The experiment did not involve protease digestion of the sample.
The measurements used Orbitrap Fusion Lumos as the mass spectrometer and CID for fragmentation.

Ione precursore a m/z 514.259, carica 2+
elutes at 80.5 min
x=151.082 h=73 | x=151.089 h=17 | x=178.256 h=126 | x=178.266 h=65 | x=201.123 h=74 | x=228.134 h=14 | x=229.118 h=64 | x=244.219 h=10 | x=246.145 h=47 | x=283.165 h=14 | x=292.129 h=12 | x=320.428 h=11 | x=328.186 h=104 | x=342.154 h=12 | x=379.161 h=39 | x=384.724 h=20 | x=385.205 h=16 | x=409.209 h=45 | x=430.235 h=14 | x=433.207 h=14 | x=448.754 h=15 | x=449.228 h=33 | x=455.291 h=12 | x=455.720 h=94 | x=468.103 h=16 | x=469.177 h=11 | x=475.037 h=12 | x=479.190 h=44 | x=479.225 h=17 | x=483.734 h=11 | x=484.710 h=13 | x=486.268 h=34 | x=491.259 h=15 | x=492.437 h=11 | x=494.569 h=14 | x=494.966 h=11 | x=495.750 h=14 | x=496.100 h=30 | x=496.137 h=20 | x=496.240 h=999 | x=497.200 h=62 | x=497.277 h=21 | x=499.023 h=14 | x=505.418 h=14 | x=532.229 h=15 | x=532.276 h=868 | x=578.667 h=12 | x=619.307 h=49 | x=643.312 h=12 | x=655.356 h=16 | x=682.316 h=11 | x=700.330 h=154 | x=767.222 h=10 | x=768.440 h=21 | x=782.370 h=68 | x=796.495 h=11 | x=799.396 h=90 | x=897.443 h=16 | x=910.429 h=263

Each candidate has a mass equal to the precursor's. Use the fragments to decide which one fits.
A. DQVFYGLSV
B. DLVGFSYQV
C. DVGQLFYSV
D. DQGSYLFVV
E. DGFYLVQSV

The peptide is DLVGFSYQV (B).

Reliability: firm, 99%
Marked peaks: 246.145 y2, 409.209 y3, 496.240 y4, 643.312 y5, 700.330 y6, 799.396 y7, 229.118 b2, 328.186 b3, 385.205 b4, 532.276 b5, 619.307 b6, 782.370 b7, 910.429 b8, 228.134 y2-H2O, 682.316 y6-H2O, 201.123 a2, 292.129 internal YQ, 379.161 internal SYQ